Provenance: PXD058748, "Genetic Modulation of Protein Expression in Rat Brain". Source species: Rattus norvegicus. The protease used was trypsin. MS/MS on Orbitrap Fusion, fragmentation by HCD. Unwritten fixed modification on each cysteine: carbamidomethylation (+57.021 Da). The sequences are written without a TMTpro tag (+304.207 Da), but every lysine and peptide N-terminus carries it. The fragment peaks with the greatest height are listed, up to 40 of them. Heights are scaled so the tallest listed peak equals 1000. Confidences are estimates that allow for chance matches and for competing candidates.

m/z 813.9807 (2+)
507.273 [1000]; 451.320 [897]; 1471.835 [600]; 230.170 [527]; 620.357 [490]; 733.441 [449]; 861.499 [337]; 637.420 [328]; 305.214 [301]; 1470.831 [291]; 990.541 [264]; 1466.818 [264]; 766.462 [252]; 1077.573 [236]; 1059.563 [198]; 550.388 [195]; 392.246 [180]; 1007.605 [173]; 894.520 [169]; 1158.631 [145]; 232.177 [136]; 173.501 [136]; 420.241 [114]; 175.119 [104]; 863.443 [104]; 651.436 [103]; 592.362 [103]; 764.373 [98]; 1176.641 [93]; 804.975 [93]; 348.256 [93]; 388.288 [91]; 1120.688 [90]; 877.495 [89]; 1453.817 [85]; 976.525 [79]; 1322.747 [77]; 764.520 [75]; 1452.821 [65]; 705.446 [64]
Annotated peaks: 451.320 is y(1) +K | 550.388 is y(2) +V | 651.436 is y(3) +T | 764.520 is y(4) +L | 420.241 is b(1) +D | 764.373 is b(5) | 863.443 is b(6) +V | 976.525 is b(7) +L | 1077.573 is b(8) +T | 1176.641 is b(9) +V | 1059.563 is b(8)-H2O | 1158.631 is b(9)-H2O | 392.246 is a(1) | 804.975 is p-H2O²⁺ | 305.214 is whole tag
Leading candidate: DGAESVLTVK
Probability correct: 0.99
Other possibilities: none found
Monoisotopic mass: 1625.9485 Da | Explained intensity: 32% | Backbone bonds with an ion: 6 of 9 | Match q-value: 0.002 | Protein: Adhesion G protein-coupled receptor F5 (Adgrf5, Q9WVT0) | Observed mass: 1625.947 Da | Order taken from the database: G2-S5